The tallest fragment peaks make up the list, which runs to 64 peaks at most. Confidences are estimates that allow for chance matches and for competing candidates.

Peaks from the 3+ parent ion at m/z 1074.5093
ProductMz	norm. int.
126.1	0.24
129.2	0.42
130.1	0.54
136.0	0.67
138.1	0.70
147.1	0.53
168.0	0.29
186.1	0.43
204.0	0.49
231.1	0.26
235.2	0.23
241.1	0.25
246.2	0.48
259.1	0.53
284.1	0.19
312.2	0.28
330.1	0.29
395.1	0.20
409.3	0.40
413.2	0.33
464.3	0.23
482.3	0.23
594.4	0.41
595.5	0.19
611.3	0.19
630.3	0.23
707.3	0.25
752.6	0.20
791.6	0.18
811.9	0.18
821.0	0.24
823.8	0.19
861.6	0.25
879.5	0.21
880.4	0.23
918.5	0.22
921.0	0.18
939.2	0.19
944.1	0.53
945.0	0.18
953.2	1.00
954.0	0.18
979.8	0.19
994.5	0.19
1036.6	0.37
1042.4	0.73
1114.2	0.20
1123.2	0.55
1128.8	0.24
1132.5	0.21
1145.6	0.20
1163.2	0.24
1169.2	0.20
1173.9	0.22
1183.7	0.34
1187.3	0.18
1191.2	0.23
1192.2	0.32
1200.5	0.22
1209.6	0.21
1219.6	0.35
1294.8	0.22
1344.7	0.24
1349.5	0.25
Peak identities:
* 147.1 = y1
* 246.2 = y2
* 409.3 = y3
* 594.4 = y5
* 707.3 = y6
* 879.5 = y8
* 994.5 = y9
* 1219.6 = y11
* 259.1 = b2
* 330.1 = b3
* 918.5 = b18++
* 129.2 = y1-H2O
* 1145.6 = y21-H2O++
* 241.1 = b2-H2O
* 312.2 = b3-H2O
* 413.2 = b4-H2O
* 953.2 = b19-H3PO4++
* 1123.2 = b22-H3PO4++
* 1163.2 = b22-H2O++
* 231.1 = a2
* 130.1 = y1-NH3 or b2++
* 136.0 = Y immonium
* 595.5 = y5 iso1
Leading candidate: EEATSELPGAERPGRPASS(ph)PQDATIGQYVK - 0.80; anything else - 0.20
Precursor neutral mass: 3220.506 Da

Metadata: This sample is of Mus musculus origin. Mass spectrometer used: Orbitrap Fusion Lumos. The fragment scans are low resolution (about ±0.5 m/z).